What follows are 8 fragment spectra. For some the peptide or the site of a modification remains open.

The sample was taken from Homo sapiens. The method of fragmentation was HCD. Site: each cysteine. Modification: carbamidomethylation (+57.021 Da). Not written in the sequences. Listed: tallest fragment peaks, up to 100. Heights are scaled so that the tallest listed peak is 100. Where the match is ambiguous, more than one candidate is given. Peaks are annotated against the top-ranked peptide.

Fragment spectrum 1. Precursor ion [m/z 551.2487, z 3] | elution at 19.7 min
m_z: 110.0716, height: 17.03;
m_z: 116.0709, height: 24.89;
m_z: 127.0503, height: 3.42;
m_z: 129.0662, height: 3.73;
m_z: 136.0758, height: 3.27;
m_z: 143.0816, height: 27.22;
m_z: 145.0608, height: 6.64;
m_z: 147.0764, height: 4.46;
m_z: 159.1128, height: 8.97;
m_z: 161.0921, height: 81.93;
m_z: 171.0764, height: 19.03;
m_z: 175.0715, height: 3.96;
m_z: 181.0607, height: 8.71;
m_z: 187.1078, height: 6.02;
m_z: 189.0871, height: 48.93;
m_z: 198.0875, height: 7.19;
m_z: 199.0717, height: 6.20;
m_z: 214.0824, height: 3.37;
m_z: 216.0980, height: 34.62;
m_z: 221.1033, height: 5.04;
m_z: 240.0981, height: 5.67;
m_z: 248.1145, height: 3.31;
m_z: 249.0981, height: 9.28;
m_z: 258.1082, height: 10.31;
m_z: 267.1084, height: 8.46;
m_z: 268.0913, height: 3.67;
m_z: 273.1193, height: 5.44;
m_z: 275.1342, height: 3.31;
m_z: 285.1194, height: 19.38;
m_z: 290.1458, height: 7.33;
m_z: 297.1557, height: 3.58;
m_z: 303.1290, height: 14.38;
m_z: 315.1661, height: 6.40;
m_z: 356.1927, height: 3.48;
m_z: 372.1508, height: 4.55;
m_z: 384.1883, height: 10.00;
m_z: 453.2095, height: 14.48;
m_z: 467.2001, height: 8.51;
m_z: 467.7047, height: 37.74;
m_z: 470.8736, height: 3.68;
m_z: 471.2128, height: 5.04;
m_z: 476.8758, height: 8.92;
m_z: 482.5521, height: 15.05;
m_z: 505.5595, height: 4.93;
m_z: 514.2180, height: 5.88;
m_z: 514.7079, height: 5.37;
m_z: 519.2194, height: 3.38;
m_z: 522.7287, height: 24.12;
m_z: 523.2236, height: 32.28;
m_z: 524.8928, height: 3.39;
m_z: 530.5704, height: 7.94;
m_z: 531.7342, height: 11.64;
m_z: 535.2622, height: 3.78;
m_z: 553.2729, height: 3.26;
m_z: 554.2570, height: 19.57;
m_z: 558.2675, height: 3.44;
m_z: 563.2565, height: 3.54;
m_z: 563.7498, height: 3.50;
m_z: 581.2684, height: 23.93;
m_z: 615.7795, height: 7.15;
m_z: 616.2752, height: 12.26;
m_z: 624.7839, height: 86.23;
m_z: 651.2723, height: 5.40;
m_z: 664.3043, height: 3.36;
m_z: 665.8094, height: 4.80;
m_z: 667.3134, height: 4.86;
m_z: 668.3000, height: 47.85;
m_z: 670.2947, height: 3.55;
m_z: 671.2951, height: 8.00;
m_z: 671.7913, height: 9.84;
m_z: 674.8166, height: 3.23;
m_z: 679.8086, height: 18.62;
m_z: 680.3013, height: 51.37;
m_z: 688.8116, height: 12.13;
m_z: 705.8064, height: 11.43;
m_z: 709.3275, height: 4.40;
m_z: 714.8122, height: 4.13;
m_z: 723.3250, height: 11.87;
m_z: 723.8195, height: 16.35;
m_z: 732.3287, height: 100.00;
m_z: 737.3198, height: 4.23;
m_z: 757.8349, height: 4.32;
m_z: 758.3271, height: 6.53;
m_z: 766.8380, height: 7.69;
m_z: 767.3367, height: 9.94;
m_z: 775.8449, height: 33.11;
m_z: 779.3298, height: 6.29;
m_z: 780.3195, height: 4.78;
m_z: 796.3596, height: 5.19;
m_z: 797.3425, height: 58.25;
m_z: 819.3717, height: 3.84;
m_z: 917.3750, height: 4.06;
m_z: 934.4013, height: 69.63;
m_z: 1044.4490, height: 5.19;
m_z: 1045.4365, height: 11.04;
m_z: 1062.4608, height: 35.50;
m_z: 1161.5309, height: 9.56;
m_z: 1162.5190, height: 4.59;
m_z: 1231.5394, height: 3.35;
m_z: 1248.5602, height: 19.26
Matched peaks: [(110.0716, "immonium H"), (136.0758, "immonium Y"), (147.0764, "internal-SS-28"), (159.1128, "internal-SV-28"), (161.0921, "a(2)"), (171.0764, "b(2)-18"), (175.0715, "internal-SS"), (187.1078, "internal-SV"), (189.0871, "b(2)"), (198.0875, "internal-SQ-18"), (216.0980, "internal-SQ"), (249.0981, "internal-HE-18"), (258.1082, "b(3)-18"), (267.1084, "internal-HE"), (273.1193, "y(2)-17"), (285.1194, "internal-SSQ-18"), (290.1458, "y(2)"), (297.1557, "internal-QSV-18"), (303.1290, "internal-SSQ"), (315.1661, "internal-QSV"), (453.2095, "y(3)"), (467.7047, "y(7)^2"), (522.7287, "y(8)-18^2"), (523.2236, "y(8)-17^2"), (531.7342, "y(8)^2"), (535.2622, "internal-NTYR"), (554.2570, "y(4)"), (581.2684, "y(9)^2"), (615.7795, "y(10)-18^2"), (616.2752, "y(10)-17^2"), (624.7839, "y(10)^2"), (651.2723, "y(5)-17"), (668.3000, "y(5)"), (679.8086, "y(11)-18^2"), (680.3013, "y(11)-17^2"), (688.8116, "y(11)^2"), (723.3250, "y(12)-18^2"), (723.8195, "y(12)-17^2"), (732.3287, "y(12)^2"), (766.8380, "y(13)-18^2"), (767.3367, "y(13)-17^2"), (775.8449, "y(13)^2"), (779.3298, "y(6)-18"), (780.3195, "y(6)-17"), (797.3425, "y(6)"), (917.3750, "y(7)-17"), (934.4013, "y(7)"), (1044.4490, "y(8)-18"), (1045.4365, "y(8)-17"), (1062.4608, "y(8)"), (1161.5309, "y(9)"), (1231.5394, "y(10)-17"), (1248.5602, "y(10)")]
Top candidate: TSSQSVQHENTYRD - 0.99

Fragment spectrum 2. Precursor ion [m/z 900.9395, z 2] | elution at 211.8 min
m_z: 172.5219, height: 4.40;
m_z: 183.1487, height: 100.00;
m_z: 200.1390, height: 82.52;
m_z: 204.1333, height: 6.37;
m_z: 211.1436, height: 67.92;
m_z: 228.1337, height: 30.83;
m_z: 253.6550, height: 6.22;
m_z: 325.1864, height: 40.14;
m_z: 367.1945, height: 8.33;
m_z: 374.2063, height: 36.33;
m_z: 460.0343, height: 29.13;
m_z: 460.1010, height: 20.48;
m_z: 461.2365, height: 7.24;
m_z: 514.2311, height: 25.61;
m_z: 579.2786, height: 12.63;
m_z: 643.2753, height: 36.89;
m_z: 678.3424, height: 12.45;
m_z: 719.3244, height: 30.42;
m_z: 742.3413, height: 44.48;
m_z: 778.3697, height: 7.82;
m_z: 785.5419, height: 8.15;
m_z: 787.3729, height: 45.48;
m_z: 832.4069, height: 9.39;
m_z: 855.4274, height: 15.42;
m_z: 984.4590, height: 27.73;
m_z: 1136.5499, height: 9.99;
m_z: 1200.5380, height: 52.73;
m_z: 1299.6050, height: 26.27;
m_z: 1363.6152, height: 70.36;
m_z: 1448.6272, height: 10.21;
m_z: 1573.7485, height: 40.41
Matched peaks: [(183.1487, "internal-LP-28"), (200.1390, "a(2)"), (204.1333, "y(2)"), (211.1436, "internal-LP"), (228.1337, "b(2)"), (325.1864, "b(3)"), (367.1945, "y(3)"), (374.2063, "internal-PIY"), (461.2365, "internal-PIYS"), (514.2311, "y(4)"), (579.2786, "y(5)-64"), (643.2753, "y(5)"), (678.3424, "y(6)-64"), (719.3244, "internal-PIYSEE"), (742.3413, "y(6)"), (778.3697, "y(13)-18^2"), (787.3729, "y(13)^2"), (855.4274, "y(7)"), (984.4590, "y(8)"), (1136.5499, "y(10)-64"), (1200.5380, "y(10)"), (1299.6050, "y(11)-64"), (1363.6152, "y(11)"), (1573.7485, "y(13)")]
Top candidate: NLPIYSEEIVEM(ox)YKG - 0.99

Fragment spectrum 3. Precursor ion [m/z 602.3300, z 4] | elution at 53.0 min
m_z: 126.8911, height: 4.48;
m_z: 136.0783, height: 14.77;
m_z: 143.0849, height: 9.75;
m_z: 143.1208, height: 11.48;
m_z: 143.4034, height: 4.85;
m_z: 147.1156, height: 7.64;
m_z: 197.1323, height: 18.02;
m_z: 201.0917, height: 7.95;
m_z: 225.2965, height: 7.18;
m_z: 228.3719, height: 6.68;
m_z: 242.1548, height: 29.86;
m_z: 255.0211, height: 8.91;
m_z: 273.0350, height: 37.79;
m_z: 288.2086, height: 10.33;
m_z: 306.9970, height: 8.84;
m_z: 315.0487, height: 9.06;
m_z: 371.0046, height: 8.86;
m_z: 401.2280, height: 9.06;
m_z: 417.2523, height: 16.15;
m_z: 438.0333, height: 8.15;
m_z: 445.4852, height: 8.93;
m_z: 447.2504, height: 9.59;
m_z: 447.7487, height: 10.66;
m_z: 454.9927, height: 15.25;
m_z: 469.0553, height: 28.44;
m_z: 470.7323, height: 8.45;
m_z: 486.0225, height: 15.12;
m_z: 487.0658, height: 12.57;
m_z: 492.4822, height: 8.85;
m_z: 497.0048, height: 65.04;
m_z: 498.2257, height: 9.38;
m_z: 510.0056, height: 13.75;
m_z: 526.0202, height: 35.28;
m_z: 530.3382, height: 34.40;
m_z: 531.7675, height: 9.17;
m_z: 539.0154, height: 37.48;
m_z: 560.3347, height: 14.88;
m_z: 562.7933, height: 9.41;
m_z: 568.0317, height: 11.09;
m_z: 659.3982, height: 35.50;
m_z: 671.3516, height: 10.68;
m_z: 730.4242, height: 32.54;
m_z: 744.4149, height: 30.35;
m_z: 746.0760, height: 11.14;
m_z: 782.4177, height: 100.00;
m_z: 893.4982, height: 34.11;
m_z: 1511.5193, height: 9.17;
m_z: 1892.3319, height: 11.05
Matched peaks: [(136.0783, "immonium Y"), (288.2086, "y(2)"), (417.2523, "y(3)"), (530.3382, "y(4)"), (782.4177, "y(15)^2")]
Top candidate: KGLFRAAVPSGASTGIYEALELR - 0.45

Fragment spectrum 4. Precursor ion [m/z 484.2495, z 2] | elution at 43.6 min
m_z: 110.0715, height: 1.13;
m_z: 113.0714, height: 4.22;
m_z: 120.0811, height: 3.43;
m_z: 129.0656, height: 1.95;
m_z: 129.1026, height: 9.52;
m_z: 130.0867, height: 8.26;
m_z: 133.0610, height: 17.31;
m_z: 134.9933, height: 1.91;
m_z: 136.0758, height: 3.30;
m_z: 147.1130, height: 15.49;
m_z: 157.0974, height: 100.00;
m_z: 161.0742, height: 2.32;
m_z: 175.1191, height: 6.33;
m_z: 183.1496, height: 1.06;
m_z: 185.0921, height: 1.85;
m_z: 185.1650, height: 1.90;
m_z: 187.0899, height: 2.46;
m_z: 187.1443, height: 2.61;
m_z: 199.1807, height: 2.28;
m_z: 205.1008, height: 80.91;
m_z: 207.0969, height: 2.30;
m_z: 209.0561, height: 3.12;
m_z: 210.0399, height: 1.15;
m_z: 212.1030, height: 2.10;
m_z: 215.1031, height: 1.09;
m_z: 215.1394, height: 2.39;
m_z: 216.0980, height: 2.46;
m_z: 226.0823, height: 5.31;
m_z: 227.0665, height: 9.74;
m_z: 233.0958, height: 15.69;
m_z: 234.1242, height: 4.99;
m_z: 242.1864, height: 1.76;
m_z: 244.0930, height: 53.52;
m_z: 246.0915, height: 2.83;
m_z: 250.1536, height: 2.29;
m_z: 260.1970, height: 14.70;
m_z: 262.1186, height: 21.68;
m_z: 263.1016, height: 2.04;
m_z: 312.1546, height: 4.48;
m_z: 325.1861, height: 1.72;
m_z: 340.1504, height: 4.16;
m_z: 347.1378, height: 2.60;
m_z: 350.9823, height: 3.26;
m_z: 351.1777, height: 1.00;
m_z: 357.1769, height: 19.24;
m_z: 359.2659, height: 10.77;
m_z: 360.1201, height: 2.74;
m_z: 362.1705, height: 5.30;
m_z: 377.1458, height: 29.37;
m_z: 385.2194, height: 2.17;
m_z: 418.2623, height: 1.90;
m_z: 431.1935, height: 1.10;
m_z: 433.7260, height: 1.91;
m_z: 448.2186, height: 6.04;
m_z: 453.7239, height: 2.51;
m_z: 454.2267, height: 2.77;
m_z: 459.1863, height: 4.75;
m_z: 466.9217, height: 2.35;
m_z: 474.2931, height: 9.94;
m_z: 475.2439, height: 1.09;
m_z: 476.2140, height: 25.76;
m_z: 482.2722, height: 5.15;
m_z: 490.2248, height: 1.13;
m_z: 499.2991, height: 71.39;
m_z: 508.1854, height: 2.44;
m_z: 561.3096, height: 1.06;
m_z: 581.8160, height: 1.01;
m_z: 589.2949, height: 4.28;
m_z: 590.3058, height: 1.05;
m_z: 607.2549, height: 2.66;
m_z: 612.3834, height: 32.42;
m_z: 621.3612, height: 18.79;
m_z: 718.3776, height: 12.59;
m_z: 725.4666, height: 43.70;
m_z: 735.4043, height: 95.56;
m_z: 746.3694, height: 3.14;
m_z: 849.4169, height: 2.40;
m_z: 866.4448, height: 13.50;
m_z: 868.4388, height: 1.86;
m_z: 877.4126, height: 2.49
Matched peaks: [(120.0811, "immonium F"), (129.1026, "y(1)-18"), (130.0867, "y(1)-17"), (147.1130, "y(1)"), (205.1008, "a(2)"), (233.0958, "b(2)"), (242.1864, "y(2)-18"), (260.1970, "y(2)"), (347.1378, "b(3)"), (359.2659, "y(3)"), (362.1705, "internal-FDV"), (377.1458, "internal-NFD"), (433.7260, "y(7)^2"), (474.2931, "y(4)"), (475.2439, "parent-18^2"), (476.2140, "internal-NFDV"), (508.1854, "internal-MNFD"), (621.3612, "y(5)"), (718.3776, "y(6)-17"), (735.4043, "y(6)"), (849.4169, "y(7)-17"), (866.4448, "y(7)")]
Top candidate: TMNFDVIK - 0.99

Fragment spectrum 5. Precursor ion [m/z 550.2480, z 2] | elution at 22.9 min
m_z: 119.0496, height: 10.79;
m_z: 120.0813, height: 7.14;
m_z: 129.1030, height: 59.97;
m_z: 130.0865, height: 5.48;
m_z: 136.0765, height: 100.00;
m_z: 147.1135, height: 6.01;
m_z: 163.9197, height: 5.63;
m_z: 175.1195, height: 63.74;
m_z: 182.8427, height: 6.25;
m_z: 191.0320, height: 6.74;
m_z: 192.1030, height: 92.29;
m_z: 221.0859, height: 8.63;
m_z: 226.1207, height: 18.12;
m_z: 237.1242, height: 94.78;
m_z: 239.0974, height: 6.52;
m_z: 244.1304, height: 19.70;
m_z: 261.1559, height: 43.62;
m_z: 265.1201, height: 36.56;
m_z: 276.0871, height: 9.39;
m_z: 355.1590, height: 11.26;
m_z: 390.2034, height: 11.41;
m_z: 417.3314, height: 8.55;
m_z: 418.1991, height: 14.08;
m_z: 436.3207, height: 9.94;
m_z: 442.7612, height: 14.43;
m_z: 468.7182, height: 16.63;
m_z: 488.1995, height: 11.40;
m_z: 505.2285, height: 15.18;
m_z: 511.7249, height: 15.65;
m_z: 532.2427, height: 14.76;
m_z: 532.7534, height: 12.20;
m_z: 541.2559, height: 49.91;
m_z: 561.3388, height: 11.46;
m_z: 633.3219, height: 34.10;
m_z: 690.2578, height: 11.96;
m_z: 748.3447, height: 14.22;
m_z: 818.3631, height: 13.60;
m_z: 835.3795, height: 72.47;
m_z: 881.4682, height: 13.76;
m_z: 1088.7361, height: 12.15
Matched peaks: [(129.1030, "y(1)-18"), (130.0865, "y(1)-17"), (136.0765, "immonium Y"), (147.1135, "y(1)"), (237.1242, "a(2)"), (244.1304, "y(2)-17"), (261.1559, "y(2)"), (265.1201, "b(2)"), (390.2034, "y(3)"), (418.1991, "y(7)^2"), (468.7182, "y(8)^2"), (488.1995, "y(4)-17"), (505.2285, "y(4)"), (633.3219, "y(5)"), (748.3447, "y(6)"), (818.3631, "y(7)-17"), (835.3795, "y(7)")]
Top candidate: YTSDKDENK - 0.99

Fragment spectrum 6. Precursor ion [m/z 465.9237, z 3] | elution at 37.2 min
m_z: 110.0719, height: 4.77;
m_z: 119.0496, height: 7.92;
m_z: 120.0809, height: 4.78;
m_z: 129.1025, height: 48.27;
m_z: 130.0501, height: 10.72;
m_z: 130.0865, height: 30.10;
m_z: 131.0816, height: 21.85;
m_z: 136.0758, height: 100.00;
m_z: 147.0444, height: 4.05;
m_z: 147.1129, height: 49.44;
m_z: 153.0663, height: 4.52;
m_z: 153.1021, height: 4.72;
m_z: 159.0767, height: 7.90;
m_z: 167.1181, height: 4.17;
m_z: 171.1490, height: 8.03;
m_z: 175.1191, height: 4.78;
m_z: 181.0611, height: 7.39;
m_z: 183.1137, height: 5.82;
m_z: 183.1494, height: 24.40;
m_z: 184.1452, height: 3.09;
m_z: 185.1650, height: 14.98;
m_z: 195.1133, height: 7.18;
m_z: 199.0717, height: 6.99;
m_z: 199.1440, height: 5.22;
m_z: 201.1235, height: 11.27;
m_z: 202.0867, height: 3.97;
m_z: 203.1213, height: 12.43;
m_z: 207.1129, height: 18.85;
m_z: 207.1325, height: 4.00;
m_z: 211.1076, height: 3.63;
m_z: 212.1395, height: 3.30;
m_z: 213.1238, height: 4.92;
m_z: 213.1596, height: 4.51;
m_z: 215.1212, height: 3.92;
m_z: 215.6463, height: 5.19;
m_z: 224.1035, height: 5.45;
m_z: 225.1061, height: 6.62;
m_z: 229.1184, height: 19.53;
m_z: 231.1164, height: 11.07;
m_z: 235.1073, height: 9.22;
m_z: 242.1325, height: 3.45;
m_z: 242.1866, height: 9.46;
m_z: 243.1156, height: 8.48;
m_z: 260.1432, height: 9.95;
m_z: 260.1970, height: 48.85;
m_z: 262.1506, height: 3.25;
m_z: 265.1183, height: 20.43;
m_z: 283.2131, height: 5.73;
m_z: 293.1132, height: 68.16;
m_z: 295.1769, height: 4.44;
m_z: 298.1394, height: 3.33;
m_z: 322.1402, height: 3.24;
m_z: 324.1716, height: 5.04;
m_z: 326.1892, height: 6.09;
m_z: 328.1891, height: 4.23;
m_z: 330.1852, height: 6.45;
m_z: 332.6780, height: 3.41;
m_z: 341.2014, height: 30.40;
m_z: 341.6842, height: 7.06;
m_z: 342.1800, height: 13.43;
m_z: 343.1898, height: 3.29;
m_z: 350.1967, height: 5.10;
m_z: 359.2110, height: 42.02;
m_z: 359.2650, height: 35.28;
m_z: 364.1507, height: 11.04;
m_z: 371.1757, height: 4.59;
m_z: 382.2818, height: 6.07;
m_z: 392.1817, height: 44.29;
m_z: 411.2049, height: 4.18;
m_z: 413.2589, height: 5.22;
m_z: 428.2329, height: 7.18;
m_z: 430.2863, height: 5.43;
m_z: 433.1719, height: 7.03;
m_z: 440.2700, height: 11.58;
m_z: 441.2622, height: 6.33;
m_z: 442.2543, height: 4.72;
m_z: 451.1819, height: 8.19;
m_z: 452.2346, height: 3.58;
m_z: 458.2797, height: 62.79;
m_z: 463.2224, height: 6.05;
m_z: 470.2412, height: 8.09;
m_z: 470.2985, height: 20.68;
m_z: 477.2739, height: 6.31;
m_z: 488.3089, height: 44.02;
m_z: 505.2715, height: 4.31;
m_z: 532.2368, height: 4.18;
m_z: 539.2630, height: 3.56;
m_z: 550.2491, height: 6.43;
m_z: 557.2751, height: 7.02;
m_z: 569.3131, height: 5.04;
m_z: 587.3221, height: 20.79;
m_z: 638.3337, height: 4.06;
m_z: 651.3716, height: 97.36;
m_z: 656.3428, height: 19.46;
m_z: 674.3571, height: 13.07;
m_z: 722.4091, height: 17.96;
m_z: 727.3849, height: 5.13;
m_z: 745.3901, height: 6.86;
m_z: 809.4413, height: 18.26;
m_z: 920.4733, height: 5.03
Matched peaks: [(129.1025, "y(1)-18"), (130.0865, "y(1)-17"), (131.0816, "internal-SA-28"), (136.0758, "immonium Y"), (147.1129, "y(1)"), (159.0767, "internal-SA"), (171.1490, "internal-VV-28"), (185.1650, "internal-VI-28"), (199.1440, "internal-VV"), (201.1235, "internal-VE-28"), (203.1213, "internal-MV-28"), (207.1129, "internal-AY-28"), (211.1076, "internal-VE-18"), (213.1596, "internal-VI"), (229.1184, "internal-VE"), (231.1164, "internal-MV"), (235.1073, "internal-AY"), (242.1325, "b(2)-18"), (242.1866, "y(2)-18"), (243.1156, "b(2)-17"), (260.1432, "b(2)"), (260.1970, "y(2)"), (265.1183, "internal-YE-28"), (293.1132, "internal-YE"), (322.1402, "internal-SAY"), (326.1892, "y(5)^2"), (328.1891, "internal-VVE"), (330.1852, "internal-MVV"), (341.2014, "b(3)-18"), (359.2110, "b(3)"), (359.2650, "y(3)"), (364.1507, "internal-AYE"), (392.1817, "internal-YEV"), (430.2863, "a(4)"), (440.2700, "b(4)-18"), (451.1819, "internal-ESAY"), (458.2797, "b(4)"), (463.2224, "internal-AYEV"), (470.2985, "y(4)-18"), (488.3089, "y(4)"), (569.3131, "b(5)-18"), (587.3221, "b(5)"), (651.3716, "y(5)"), (656.3428, "b(6)-18"), (674.3571, "b(6)"), (722.4091, "y(6)"), (727.3849, "b(7)-18"), (745.3901, "b(7)"), (809.4413, "y(7)"), (920.4733, "y(8)-18")]
Top candidate: KMVVESAYEVIK - 0.99

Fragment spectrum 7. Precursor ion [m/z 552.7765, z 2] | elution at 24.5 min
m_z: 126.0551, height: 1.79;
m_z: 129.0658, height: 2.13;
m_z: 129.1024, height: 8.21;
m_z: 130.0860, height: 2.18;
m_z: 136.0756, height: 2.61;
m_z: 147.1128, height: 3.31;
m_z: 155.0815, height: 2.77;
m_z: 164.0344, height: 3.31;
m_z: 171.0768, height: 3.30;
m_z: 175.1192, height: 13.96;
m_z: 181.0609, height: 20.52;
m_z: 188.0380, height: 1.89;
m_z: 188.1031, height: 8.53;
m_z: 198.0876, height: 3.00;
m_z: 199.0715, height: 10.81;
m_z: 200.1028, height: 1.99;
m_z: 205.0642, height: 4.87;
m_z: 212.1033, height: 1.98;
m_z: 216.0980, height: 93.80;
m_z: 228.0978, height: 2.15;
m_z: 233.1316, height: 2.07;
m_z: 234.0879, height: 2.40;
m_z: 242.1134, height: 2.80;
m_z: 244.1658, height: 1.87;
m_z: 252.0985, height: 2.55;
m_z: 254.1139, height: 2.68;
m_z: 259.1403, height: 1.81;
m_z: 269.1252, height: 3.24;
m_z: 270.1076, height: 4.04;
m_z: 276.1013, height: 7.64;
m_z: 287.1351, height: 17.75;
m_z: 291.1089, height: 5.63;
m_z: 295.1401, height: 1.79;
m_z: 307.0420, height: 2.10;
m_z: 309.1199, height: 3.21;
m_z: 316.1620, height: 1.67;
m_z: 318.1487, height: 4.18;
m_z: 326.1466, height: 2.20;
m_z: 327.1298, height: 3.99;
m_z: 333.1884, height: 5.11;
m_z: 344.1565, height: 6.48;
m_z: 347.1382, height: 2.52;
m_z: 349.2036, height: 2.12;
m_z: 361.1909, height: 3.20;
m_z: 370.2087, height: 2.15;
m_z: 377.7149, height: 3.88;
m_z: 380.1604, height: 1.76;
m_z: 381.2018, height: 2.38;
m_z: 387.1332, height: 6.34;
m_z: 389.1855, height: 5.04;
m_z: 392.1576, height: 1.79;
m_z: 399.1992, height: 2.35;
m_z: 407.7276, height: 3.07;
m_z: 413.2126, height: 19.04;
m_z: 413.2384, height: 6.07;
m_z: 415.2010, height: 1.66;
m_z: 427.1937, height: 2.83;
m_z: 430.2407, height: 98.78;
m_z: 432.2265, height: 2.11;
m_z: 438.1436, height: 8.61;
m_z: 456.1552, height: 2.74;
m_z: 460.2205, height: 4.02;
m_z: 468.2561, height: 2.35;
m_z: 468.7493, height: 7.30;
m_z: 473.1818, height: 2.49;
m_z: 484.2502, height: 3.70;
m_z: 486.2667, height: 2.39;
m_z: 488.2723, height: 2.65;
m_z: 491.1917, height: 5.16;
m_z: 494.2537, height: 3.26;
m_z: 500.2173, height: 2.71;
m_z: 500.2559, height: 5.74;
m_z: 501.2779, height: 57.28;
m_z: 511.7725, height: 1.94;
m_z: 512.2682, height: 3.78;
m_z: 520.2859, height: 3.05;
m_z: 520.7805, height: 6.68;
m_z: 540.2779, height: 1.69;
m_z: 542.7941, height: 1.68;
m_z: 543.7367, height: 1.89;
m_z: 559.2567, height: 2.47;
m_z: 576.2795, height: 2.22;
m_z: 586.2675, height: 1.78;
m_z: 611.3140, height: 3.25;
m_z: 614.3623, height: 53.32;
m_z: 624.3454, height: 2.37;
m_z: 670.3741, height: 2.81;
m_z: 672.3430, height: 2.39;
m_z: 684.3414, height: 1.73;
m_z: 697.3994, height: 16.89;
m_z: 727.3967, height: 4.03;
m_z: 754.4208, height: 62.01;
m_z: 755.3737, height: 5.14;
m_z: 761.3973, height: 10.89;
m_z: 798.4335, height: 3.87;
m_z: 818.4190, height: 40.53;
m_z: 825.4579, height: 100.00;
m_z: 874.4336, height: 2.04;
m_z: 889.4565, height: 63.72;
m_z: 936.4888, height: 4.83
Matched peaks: [(129.0658, "internal-AG"), (155.0815, "internal-PG"), (175.1192, "y(1)"), (188.1031, "a(2)"), (198.0876, "b(2)-18"), (199.0715, "b(2)-17"), (200.1028, "internal-QA"), (205.0642, "internal-GM(ox)"), (216.0980, "b(2)"), (259.1403, "a(3)"), (269.1252, "b(3)-18"), (270.1076, "b(3)-17"), (276.1013, "internal-AGM(ox)"), (287.1351, "b(3)"), (316.1620, "y(3)-17"), (318.1487, "internal-GM(ox)L"), (326.1466, "b(4)-18"), (327.1298, "b(4)-17"), (333.1884, "y(3)"), (344.1565, "b(4)"), (349.2036, "y(7)-64^2"), (381.2018, "y(7)^2"), (389.1855, "internal-AGM(ox)L"), (413.2126, "y(4)-17"), (427.1937, "b(5)-64"), (430.2407, "y(4)"), (473.1818, "b(5)-18"), (484.2502, "y(5)-17"), (491.1917, "b(5)"), (500.2559, "y(10)-18^2"), (501.2779, "y(5)"), (520.7805, "parent-64^2"), (540.2779, "b(6)-64"), (586.2675, "b(6)-18"), (611.3140, "b(7)-64"), (614.3623, "y(6)"), (697.3994, "y(7)-64"), (754.4208, "y(8)-64"), (761.3973, "y(7)"), (818.4190, "y(8)"), (825.4579, "y(9)-64"), (889.4565, "y(9)")]
Top candidate: SQAGM(ox)LAPGTR - 0.99

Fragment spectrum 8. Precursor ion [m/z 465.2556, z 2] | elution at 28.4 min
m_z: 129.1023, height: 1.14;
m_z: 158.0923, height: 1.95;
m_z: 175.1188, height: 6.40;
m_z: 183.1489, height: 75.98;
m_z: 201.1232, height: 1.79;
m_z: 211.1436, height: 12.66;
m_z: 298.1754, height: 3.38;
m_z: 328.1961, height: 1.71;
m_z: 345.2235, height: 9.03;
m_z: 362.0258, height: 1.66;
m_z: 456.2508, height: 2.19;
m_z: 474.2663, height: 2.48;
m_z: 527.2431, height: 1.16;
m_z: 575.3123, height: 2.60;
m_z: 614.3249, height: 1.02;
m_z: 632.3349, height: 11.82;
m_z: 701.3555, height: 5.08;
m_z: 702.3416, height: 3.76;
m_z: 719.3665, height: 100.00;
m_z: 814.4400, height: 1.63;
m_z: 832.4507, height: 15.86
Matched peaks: [(158.0923, "y(1)-17"), (175.1188, "y(1)"), (183.1489, "a(2)"), (201.1232, "internal-IS"), (211.1436, "b(2)"), (298.1754, "b(3)"), (328.1961, "y(3)-17"), (345.2235, "y(3)"), (474.2663, "y(4)"), (575.3123, "y(5)"), (614.3249, "y(6)-18"), (632.3349, "y(6)"), (701.3555, "y(7)-18"), (702.3416, "y(7)-17"), (719.3665, "y(7)"), (814.4400, "y(8)-18"), (832.4507, "y(8)")]
Top candidate: PISGTEGLR - 0.99